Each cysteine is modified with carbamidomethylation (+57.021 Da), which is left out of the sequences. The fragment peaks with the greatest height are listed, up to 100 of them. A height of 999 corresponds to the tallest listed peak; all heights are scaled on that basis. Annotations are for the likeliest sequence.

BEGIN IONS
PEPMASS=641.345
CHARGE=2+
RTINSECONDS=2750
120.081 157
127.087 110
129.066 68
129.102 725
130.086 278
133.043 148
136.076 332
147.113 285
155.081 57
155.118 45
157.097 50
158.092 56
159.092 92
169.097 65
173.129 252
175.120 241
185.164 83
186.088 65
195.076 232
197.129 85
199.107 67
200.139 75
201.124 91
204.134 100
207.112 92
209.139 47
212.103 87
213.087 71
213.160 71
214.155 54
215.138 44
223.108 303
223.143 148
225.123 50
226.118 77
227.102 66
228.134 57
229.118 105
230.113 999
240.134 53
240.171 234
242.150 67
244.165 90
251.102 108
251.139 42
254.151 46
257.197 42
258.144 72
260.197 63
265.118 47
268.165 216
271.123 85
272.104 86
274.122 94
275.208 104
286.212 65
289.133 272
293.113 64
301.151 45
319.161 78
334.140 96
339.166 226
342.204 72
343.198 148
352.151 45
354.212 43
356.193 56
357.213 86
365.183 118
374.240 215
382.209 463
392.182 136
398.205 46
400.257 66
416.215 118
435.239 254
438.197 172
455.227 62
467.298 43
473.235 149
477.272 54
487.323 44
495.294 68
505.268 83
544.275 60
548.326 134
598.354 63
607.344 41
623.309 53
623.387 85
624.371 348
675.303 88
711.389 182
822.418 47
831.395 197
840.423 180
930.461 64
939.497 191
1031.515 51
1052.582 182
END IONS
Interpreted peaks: 147.113 (y1 +K), 275.208 (y2 +K), 435.239 (y3 +C), 548.326 (y4 +L), 711.389 (y5 +Y), 356.193 (y5 2+), 840.423 (y6 +E), 939.497 (y7 +V), 1052.582 (y8 +I), 230.113 (b2 +TQ), 343.198 (b3 +I), 129.102 (y1-H2O), 130.086 (y1-NH3), 257.197 (y2-H2O), 822.418 (y6-H2O), 212.103 (b2-H2O), 213.087 (b2-NH3), 342.204 (int(IVE)), 392.182 (int(VEY)), 505.268 (int(IVEY)), 133.043 (C(cam) immonium), 136.076 (Y immonium)
Candidate sequences:
  TQIVEYLCKK [firm, 99%]
Mods: only the fixed ones
Molecular formula: C57H96N14O17S
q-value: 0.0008
From protein: Transcription elongation factor GreA (greA, Q73J81)
Protein's organism: Treponema denticola
Observed mass: 1280.675 Da
Probably mixed in: SYTVGVTMMHR, charge 2, m/z 641.31; its peaks: 175.120 (y1), 251.102 (b2), 352.151 (b3), 675.303 (y5), 831.395 (y7), 930.461 (y8), 1031.515 (y9)

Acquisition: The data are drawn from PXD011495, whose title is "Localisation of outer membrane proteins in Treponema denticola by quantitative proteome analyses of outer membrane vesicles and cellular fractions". Species: Treponema denticola ATCC 35405. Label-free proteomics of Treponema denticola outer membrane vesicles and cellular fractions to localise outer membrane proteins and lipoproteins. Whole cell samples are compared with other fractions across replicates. The sample: strain: ATCC 35405. Digested with trypsin. The peptides were measured on Q Exactive.